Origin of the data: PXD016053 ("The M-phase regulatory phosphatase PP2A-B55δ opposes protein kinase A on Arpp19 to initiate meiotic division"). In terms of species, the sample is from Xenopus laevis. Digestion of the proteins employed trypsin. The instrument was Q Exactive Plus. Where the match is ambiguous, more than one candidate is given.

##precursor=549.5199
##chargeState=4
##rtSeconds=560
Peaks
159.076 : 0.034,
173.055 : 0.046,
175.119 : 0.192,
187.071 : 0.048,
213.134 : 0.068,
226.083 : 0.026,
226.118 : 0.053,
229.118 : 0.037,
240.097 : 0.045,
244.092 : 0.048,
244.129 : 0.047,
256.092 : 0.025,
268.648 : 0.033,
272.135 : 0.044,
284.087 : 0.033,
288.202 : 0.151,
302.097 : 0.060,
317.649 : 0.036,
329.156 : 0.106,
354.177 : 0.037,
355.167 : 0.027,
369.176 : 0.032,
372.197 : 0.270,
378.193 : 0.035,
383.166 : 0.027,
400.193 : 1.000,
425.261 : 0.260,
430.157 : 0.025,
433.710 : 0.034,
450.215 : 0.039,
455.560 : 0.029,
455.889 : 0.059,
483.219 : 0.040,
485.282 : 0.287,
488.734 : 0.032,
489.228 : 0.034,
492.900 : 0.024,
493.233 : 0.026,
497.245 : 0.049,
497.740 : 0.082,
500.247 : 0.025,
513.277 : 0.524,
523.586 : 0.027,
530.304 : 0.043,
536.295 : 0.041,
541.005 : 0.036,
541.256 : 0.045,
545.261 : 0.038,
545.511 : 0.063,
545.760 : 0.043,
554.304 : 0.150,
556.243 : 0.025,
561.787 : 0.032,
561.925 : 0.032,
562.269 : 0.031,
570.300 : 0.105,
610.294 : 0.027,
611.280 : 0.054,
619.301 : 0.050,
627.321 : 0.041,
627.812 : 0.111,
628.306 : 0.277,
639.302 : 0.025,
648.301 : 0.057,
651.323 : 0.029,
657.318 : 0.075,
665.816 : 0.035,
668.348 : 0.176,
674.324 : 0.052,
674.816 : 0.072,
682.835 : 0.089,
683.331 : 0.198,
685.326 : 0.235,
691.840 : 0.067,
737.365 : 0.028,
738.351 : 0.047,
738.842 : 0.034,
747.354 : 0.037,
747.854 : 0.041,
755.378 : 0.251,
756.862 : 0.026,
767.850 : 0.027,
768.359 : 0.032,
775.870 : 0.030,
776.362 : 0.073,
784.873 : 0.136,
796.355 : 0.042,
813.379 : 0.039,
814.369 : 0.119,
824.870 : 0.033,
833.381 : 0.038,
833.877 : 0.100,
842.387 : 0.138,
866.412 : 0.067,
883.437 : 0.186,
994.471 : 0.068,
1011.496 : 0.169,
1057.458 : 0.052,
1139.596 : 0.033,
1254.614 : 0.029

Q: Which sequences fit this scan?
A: RDGALNGEQDKQQSNEHLR 99%

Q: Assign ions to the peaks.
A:
ion	m/z
internal-GE-CO	159.076
internal-DG	173.055
y1	175.119
internal-GE	187.071
y3^2+	213.134
internal-QD	244.092
internal-DK	244.129
y4-H2O^2+	268.648
b2	272.135
y2	288.202
b3	329.156
a4	372.197
y6^2+	378.193
b4-NH3	383.166
b4	400.193
y3	425.261
internal-GEQD	430.157
y7-NH3^2+	433.710
a5	485.282
y8-H2O^2+	497.245
y8-NH3^2+	497.740
internal-QDKQ	500.247
b5	513.277
y13^3+	523.586
y4-H2O	536.295
parent-NH3^4+	545.261
parent-NH3^4+ isotope	545.511
parent-NH3^4+ 2nd isotope	545.760
y4	554.304
y9-NH3^2+	561.787
y9^2+	570.300
b6-NH3	610.294
y10-NH3^2+	619.301
b6	627.321
y10^2+	627.812
b12-NH3^2+	648.301
y5-NH3	651.323
y5	668.348
b18^3+	674.324
y11-H2O^2+	682.835
y11-NH3^2+	683.331
y11^2+	691.840
y6-H2O	737.365
y6-NH3	738.351
y12-H2O^2+	747.354
y12-NH3^2+	747.854
y6	755.378
y13-H2O^2+	775.870
y13-NH3^2+	776.362
y13^2+	784.873
b8-NH3	796.355
b8	813.379
y14-NH3^2+	833.381
y7-NH3	866.412
y7	883.437
y8-NH3	994.471
y8	1011.496
y9	1139.596
y10	1254.614

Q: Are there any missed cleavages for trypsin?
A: Missed sites: 2, after R1 and K11.

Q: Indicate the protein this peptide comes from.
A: Actinin alpha 4 S homeolog isoform X2 (actn4.S, A0A8J1LN98), residues 626 to 644 (not unique: other genes encoding it, 1).

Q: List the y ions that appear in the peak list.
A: y1, y2, y3, y4, y5, y6, y7, y8, y9, y10, y11 and y13.

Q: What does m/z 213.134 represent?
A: m/z 213.134 is labelled y3^2+, which refers to the last 3 residues (HLR), charge 2+.